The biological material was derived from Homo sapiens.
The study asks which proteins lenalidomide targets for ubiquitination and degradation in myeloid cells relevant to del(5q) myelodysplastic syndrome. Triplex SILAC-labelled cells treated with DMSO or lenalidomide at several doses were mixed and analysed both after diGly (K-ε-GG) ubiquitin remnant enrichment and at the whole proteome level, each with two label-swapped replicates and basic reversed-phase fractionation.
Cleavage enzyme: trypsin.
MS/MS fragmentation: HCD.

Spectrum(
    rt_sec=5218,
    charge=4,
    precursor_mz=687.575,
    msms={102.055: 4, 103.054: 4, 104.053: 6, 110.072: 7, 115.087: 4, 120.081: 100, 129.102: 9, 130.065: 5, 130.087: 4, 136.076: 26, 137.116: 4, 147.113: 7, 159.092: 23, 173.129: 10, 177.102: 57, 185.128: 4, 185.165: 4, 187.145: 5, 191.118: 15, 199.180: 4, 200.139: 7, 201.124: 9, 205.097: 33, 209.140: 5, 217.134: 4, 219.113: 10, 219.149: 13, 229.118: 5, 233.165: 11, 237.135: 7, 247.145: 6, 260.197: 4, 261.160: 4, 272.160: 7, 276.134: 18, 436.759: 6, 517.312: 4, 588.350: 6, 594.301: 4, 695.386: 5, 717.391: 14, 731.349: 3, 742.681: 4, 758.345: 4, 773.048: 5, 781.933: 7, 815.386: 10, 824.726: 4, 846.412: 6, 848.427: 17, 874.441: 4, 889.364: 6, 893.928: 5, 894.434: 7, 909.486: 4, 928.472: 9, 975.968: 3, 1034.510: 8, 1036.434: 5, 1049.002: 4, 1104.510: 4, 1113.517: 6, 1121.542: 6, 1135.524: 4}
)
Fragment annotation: 147.113 (y1+ +K) | 517.312 (y4+ +NQK) | 588.350 (y5+ +A) | 717.391 (y6+ +E) | 848.427 (y7+ +M) | 1034.510 (y8+ +W) | 1121.542 (y9+ +S) | 893.928 (y15++) | 1049.002 (y17++ +FY) | 1113.517 (y18++ +E) | 742.681 (y18+++) | 824.726 (y20+++ +FV) | 205.097 (b2+ +GF) | 276.134 (b3+ +A) | 129.102 (y1-H2O+) | 130.087 (y1-NH3+) | 1104.510 (y9-NH3+) | 177.102 (a2+) | 191.118 (int(FA-CO)) | 201.124 (int(VE-CO)) | 219.113 (int(FA)) | 219.149 (int(FV-CO)) | 229.118 (int(VE)) | 247.145 (int(FV)) | 102.055 (E immonium) | 104.053 (M immonium) | 110.072 (H immonium) | 120.081 (F immonium) | 136.076 (Y immonium) | 159.092 (W immonium) | 894.434 (y15++ isotope)
Ranked matches:
* GFAFVEFYHLQDATSWMEANQKK | highly likely
Matched intensity: 71%; From protein: RNA-binding protein 5 (RBM5, P52756); Position in protein: 141-163; Observed mass: 2746.271 Da